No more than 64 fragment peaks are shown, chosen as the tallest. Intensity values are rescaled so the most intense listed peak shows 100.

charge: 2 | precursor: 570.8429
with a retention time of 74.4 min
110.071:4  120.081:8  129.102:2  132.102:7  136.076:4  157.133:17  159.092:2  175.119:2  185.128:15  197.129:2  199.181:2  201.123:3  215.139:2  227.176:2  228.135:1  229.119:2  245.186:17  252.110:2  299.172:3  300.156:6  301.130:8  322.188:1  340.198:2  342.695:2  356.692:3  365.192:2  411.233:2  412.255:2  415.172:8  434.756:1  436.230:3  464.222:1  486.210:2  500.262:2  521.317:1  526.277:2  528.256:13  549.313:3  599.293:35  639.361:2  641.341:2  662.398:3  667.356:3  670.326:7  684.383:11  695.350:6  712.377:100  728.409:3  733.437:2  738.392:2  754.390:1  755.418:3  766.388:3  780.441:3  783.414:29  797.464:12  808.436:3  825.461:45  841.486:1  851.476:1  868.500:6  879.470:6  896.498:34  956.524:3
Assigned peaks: 132.102 = y1 +L, 245.186 = y2 +L, 301.130 = b2 +YH, 415.172 = b3 +N, 528.256 = b4 +L, 599.293 = b5 +A, 712.377 = b6 +L, 356.692 = b6++, 825.461 = b7 +I, 896.498 = b8 +A, 227.176 = y2-H2O, 695.350 = b6-NH3, 808.436 = b7-NH3, 879.470 = b8-NH3, 500.262 = a4, 684.383 = a6, 797.464 = a7, 868.500 = a8, 157.133 = int. LA-CO, 185.128 = int. LA, 228.135 = int. NL, 252.110 = int. HN, 299.172 = int. NLA, 365.192 = int. HNL, 412.255 = int. NLAL, 436.230 = int. HNLA, 110.071 = immonium H, 136.076 = immonium Y
Hits:
#1 YHNLALIALL 0.99
Mods: none | Theoretical neutral mass: 1139.6703 Da | Error: +0.8 ppm | Explained intensity: 76% | Bonds covered: 8 of 9 | Neutral mass: 1139.671 Da

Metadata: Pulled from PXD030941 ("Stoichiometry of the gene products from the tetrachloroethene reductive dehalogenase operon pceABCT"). Digestion enzyme: trypsin. Instrument: Orbitrap Exploris 480.